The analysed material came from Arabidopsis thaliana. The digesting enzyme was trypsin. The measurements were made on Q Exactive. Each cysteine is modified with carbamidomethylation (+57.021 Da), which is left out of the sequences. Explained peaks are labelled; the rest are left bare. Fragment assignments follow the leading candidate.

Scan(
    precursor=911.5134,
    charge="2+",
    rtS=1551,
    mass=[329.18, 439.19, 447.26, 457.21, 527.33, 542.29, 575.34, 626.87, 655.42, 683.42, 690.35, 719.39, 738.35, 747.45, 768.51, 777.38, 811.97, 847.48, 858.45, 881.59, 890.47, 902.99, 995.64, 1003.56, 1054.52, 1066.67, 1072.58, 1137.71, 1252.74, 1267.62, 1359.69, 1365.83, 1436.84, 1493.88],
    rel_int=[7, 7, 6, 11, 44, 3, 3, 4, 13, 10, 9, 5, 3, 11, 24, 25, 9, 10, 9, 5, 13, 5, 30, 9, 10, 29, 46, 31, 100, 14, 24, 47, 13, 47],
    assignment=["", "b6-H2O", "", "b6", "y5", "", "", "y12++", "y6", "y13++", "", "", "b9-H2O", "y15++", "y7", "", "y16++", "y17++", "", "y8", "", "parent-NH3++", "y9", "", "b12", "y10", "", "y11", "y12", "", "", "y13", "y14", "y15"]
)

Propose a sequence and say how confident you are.
GAAEGAIDAANILKPALAR
Confidence in the match: 99%
Runners-up: -

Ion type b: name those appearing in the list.
b6 and b12.

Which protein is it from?
Chaperone protein ClpC1, chloroplastic (CLPC1, Q9FI56), residues 382 to 400; the same sequence is also encoded elsewhere (other genes: 4).

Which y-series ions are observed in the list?
y5, y6, y7, y8, y9, y10, y11, y12, y13, y14, y15, y16 and y17.